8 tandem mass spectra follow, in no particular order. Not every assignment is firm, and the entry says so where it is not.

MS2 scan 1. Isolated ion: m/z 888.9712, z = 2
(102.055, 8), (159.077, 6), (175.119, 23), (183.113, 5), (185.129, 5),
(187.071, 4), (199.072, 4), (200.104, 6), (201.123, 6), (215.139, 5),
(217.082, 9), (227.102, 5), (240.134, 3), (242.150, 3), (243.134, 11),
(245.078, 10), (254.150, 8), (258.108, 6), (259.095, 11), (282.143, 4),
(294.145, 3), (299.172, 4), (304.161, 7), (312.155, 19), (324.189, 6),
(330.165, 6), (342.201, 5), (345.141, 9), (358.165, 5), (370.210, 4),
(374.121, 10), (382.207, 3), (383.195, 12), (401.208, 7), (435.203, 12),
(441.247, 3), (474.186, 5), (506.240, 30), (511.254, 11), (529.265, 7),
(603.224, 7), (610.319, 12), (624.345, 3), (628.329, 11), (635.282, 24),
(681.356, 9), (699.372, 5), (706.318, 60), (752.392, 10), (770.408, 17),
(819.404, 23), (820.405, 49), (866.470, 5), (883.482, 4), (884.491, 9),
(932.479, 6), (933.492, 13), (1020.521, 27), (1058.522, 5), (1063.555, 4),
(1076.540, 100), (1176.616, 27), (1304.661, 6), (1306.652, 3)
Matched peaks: 102.055 -> a1, 215.139 -> a2, 243.134 -> b2, 324.189 -> b3-18, 342.201 -> b3, 770.408 -> y6-18, 1063.555 -> y8
Proposed peptide: ELVMQIFQVIQDWK
Match confidence: 0.50

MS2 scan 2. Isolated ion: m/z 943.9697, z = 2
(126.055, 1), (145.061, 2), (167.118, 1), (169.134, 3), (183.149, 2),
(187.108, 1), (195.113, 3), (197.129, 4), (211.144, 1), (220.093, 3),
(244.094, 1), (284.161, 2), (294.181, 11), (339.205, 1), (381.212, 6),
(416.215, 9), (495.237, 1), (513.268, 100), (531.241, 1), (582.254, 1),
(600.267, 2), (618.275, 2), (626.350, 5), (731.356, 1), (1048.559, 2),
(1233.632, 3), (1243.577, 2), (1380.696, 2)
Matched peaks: 145.061 -> int(SG), 167.118 -> int(PP-28), 169.134 -> int(PV-28), 183.149 -> int(IP-28), 187.108 -> int(SV), 195.113 -> int(PP), 197.129 -> int(PV), 211.144 -> int(IP), 220.093 -> y3, 244.094 -> b2, 284.161 -> int(PVS), 294.181 -> int(PPV), 381.212 -> int(PPVS), 416.215 -> y5, 513.268 -> y6, 531.241 -> b5, 600.267 -> b6-18, 618.275 -> b6, 626.350 -> y7, 1243.577 -> b13-18
Proposed peptide: ENTSVSSGDTVAIIPPVSGG
Match confidence: 0.90
Chemical formula: C79H131N21O32
Monoisotopic mass: 1885.9269 Da
Precursor error: -1.1 ppm
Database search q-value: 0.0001

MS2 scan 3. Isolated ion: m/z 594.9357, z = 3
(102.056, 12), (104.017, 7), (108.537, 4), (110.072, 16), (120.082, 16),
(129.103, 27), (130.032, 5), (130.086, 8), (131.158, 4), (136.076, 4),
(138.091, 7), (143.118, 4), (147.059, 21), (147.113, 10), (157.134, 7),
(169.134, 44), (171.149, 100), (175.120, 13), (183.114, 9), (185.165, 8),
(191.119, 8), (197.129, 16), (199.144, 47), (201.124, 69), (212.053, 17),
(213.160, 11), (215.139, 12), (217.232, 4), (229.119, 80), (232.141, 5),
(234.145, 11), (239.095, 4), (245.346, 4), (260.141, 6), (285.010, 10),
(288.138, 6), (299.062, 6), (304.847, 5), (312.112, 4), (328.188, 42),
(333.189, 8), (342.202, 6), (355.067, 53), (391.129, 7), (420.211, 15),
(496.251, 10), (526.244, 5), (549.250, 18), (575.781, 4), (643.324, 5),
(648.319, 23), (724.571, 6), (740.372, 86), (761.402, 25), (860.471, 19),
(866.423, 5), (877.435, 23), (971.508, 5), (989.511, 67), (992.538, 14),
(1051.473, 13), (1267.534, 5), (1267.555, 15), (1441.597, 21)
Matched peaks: 102.056 -> immonium E, 110.072 -> immonium H, 120.082 -> immonium F, 136.076 -> immonium Y, 175.120 -> y1, 201.124 -> a2, 229.119 -> b2, 232.141 -> y2, 333.189 -> y3, 342.202 -> b3, 391.129 -> int(C[+71.0371]SE), 496.251 -> y4, 526.244 -> y8^2, 643.324 -> y5, 740.372 -> y6, 877.435 -> y7, 1051.473 -> y8, 1267.555 -> y10, 1441.597 -> y11
Proposed peptide: VEIC[+71.0371]SEC[+71.0371]HPFYTGR
Match confidence: 0.90

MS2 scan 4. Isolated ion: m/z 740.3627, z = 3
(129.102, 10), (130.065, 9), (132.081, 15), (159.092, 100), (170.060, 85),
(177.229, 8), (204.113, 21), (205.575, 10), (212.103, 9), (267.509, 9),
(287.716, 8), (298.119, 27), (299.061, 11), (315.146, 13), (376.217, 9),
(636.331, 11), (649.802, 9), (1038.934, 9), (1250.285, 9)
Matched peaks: 129.102 -> y1-18, 159.092 -> immonium W, 212.103 -> int(PN), 298.119 -> b2-17, 315.146 -> b2, 376.217 -> y3, 636.331 -> y5
Proposed peptide: WQEGSSPNVLENKNPYTQK
Match confidence: 0.60

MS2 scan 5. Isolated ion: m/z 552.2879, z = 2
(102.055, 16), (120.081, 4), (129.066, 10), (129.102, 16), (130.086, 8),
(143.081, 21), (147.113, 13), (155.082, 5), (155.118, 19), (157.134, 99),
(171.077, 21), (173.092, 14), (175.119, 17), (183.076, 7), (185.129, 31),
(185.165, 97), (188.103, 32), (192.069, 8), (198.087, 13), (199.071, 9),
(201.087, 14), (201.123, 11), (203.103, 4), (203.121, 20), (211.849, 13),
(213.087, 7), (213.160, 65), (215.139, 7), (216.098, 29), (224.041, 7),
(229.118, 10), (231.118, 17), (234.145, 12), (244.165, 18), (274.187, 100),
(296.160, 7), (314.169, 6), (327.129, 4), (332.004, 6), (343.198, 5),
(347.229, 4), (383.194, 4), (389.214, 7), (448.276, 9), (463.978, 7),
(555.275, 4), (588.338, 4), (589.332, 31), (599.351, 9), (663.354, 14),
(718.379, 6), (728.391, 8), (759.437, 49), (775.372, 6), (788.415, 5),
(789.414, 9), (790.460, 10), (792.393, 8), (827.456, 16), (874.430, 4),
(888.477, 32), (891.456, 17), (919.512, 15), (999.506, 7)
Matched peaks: 102.055 -> immonium E, 175.119 -> y1, 188.103 -> a2, 198.087 -> b2-18, 199.071 -> b2-17, 216.098 -> b2, 274.187 -> y2, 314.169 -> int(VDV), 327.129 -> b3-18, 343.198 -> y6-17^2, 389.214 -> y3, 589.332 -> y5, 759.437 -> y7, 888.477 -> y8
Proposed peptide: NTEGLTVDVR
Match confidence: 0.99
Chemical formula: C45H78N14O18
Monoisotopic mass: 1102.5619 Da
Precursor error: -0.5 ppm
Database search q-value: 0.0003

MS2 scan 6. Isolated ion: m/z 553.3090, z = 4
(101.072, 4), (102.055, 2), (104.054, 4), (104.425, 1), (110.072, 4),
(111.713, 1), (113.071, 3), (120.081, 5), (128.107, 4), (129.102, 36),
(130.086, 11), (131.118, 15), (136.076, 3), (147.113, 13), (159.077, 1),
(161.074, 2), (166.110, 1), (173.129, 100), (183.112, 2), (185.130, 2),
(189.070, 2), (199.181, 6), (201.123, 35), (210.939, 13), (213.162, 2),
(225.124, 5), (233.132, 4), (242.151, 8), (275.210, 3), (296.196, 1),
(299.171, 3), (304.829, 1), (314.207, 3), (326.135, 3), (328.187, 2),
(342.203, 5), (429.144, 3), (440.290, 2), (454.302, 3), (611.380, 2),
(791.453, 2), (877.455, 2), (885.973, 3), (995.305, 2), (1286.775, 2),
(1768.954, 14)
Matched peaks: 101.072 -> immonium Q, 102.055 -> immonium E, 104.054 -> immonium M, 110.072 -> immonium H, 129.102 -> y1-18, 130.086 -> y1-17, 147.113 -> y1, 161.074 -> int(GM-28), 173.129 -> a2, 183.112 -> b2-18, 185.130 -> int(AL), 189.070 -> int(GM), 201.123 -> b2, 213.162 -> int(LV), 242.151 -> int(LQ), 275.210 -> y2, 296.196 -> b3-18, 299.171 -> int(LQG), 314.207 -> b3, 342.203 -> int(LVE), 611.380 -> y10^2, 1768.954 -> y15
Proposed peptide: SLLQGMEMVHRQLVEALKK
Match confidence: 0.90
Chemical formula: C96H168N28O27S2
Monoisotopic mass: 2209.2075 Da
Precursor error: -0.3 ppm
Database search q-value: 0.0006

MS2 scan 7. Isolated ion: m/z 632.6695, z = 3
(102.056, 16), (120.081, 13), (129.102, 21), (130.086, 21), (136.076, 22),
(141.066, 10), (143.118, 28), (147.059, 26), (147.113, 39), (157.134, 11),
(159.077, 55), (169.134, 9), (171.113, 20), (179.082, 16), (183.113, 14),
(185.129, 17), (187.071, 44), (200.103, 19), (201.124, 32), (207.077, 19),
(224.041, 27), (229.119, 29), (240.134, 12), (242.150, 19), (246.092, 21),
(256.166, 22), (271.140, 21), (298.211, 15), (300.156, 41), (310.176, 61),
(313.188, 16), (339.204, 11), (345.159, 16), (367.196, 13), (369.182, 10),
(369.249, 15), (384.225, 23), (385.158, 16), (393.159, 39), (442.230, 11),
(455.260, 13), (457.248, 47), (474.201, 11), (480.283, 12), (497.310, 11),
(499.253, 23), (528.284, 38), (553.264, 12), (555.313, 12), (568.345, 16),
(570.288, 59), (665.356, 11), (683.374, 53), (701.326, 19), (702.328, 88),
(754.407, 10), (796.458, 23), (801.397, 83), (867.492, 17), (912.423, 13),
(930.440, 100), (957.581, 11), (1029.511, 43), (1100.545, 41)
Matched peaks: 102.056 -> immonium E, 120.081 -> immonium F, 129.102 -> y1-18, 130.086 -> y1-17, 136.076 -> immonium Y, 143.118 -> int(AV-28), 147.113 -> y1, 157.134 -> int(AI-28), 159.077 -> a2, 171.113 -> int(AV), 185.129 -> int(AI), 187.071 -> b2, 200.103 -> int(QA), 201.124 -> int(VE-28), 229.119 -> int(VE), 242.150 -> int(IQ), 246.092 -> int(C[+71.0371]A), 256.166 -> int(AAL), 271.140 -> int(QAA), 298.211 -> int(ALL), 300.156 -> b3, 310.176 -> y2, 313.188 -> int(AIQ), 345.159 -> int(VC[+71.0371]A), 369.249 -> int(AALL), 384.225 -> int(AIQA), 393.159 -> int(C[+71.0371]AF), 457.248 -> y3, 474.201 -> int(EVC[+71.0371]A), 499.253 -> b5, 528.284 -> y4, 553.264 -> b6-17, 570.288 -> b6, 665.356 -> b7-18, 683.374 -> b7, 702.328 -> y5, 796.458 -> b8, 801.397 -> y6, 867.492 -> b9, 912.423 -> y7-18, 930.440 -> y7, 1029.511 -> y8, 1100.545 -> y9
Proposed peptide: DAIQAALLAVEVC[+71.0371]AFYK
Match confidence: 0.90

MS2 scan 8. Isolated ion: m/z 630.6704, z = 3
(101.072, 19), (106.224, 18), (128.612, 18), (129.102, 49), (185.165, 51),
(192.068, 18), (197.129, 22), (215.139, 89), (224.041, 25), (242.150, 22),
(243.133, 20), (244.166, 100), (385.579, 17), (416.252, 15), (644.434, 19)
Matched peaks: 101.072 -> immonium Q, 129.102 -> y1-18, 215.139 -> a2, 242.150 -> int(IQ), 243.133 -> b2, 244.166 -> y2
Proposed peptide: ELLEEHNAQDIQIIPK
Match confidence: 0.60

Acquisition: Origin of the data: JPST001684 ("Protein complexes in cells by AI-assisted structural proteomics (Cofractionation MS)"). Species of origin: Bacillus subtilis subsp. subtilis str. 168. The digest was prepared with trypsin. The spectra were recorded on Q Exactive.